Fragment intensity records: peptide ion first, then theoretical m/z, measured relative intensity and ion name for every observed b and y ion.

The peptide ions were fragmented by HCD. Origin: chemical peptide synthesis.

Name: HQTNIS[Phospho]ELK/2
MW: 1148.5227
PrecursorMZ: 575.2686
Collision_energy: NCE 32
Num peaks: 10
147.113 80 y1
260.197 82 y2
266.125 100 b2
367.172 11 b3
389.239 4 y3
481.215 16 b4
556.238 3 y4
594.299 19 b5
884.412 8 y7
890.340 3 b7

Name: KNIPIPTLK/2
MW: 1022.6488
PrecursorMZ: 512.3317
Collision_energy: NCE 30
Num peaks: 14
147.113 16 y1
243.145 11 b2
260.197 8 y2
356.229 34 b3
361.245 3 y3
453.282 3 b4
458.297 53 y4
566.366 12 b5
571.381 5 y5
668.434 100 y6
764.466 7 b7
781.518 23 y7
877.551 5 b8
895.561 36 y8

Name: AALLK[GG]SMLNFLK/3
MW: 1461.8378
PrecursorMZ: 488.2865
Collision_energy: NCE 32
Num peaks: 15
143.081 40 b2
147.113 24 y1
256.166 30 b3
260.197 17 y2
261.158 5 y4(2+)
407.265 16 y3
521.308 36 y4
547.805 34 y8(2+)
604.347 34 y9(2+)
634.392 56 y5
660.889 11 y10(2+)
765.433 28 y6
852.465 100 y7
1094.603 27 y8
1207.687 6 y9

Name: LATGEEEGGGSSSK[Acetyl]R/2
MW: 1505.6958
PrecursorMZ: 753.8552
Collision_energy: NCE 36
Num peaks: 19
175.119 14 y1
185.128 24 b2
286.176 4 b3
343.198 2 b4
345.224 4 y2
432.257 7 y3
472.240 2 b5
519.289 12 y4
601.283 1 b6
606.321 10 y5
663.342 18 y6
720.363 28 y7
777.385 100 y8
906.428 58 y9
1035.470 43 y10
1164.513 11 y11
1221.534 28 y12
1322.582 15 y13
1393.619 3 y14

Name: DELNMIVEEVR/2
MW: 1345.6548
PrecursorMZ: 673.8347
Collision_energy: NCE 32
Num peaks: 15
175.119 13 y1
245.077 93 b2
274.187 18 y2
358.161 22 b3
403.230 14 y3
472.204 19 b4
532.273 33 y4
603.244 17 b5
631.341 100 y5
716.328 2 b6
744.425 87 y6
815.397 2 b7
875.466 57 y7
989.508 76 y8
1102.593 21 y9